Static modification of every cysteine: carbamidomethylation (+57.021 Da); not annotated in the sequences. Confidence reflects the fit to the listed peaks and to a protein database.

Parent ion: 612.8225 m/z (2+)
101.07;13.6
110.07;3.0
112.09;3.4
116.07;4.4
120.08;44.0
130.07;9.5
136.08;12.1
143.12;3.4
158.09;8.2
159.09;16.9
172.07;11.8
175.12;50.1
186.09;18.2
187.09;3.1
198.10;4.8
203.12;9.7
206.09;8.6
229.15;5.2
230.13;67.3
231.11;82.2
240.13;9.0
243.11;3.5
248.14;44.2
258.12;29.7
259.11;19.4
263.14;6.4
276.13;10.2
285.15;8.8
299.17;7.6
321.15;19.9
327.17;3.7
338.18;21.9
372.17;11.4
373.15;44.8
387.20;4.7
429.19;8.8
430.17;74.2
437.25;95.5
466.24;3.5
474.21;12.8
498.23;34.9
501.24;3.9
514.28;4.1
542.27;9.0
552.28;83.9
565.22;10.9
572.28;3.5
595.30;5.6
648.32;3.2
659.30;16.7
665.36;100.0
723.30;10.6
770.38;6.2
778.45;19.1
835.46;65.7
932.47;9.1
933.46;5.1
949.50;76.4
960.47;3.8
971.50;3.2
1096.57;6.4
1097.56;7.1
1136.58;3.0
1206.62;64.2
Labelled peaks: no assignments
Call: not identified

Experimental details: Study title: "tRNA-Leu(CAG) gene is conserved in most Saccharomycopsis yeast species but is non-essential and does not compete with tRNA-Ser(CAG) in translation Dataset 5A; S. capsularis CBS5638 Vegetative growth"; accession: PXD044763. The sample derives from Saccharomycopsis capsularis. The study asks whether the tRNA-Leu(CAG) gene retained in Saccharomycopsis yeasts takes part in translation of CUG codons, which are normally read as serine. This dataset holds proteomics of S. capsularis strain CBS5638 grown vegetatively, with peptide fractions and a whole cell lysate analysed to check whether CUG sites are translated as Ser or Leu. Sample details: strain: CBS5638; material: cells; time: 3 days (vegetative growth); medium: YPD agar. Protease used: trypsin. Analysis was carried out on Q Exactive. Fragment m/z values are singly charged equivalents where a charge could be assigned, and as recorded otherwise.